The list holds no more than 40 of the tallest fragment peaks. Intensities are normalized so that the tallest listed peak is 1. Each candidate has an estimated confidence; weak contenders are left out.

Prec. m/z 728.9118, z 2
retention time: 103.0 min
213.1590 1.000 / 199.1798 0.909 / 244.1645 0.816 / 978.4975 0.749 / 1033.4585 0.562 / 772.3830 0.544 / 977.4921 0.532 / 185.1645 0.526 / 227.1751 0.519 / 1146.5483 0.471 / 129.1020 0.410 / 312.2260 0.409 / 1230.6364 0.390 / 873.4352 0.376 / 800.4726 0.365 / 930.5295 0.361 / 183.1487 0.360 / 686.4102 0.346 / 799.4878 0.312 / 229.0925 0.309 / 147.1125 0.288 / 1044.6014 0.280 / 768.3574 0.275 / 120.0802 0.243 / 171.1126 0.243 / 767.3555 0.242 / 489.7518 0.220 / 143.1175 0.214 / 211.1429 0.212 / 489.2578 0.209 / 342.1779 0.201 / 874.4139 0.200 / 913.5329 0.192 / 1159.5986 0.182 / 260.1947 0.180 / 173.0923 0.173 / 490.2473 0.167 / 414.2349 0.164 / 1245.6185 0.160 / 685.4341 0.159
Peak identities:
* 199.18 = a2
* 244.16 = y2
* 227.18 = b2
* 129.10 = y1-H2O
* 1230.64 = y11
* 930.53 = y8
* 686.41 = y6
* 799.49 = y7
* 147.11 = y1
* 1159.60 = y10
Likeliest peptide: LLADNMISEIIPK
Estimated probability: 0.90
Mods: none | Elemental formula: C65H113N15O20S | Theoretical neutral mass: 1455.8007 Da | Intensity explained: 31% | Bonds covered: 7 of 12 | Neutral mass: 1455.809 Da | Order not fixed by the main ion series: D4-N5, S8-I11

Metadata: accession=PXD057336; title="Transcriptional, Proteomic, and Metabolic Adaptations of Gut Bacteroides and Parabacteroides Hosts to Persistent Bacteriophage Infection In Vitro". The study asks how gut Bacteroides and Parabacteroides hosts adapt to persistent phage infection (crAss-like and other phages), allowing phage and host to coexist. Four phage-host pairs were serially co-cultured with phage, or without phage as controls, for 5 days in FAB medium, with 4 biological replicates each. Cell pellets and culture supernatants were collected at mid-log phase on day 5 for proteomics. Proteolytic enzyme: trypsin. How were the spectra acquired? On Orbitrap Exploris 480, using HCD.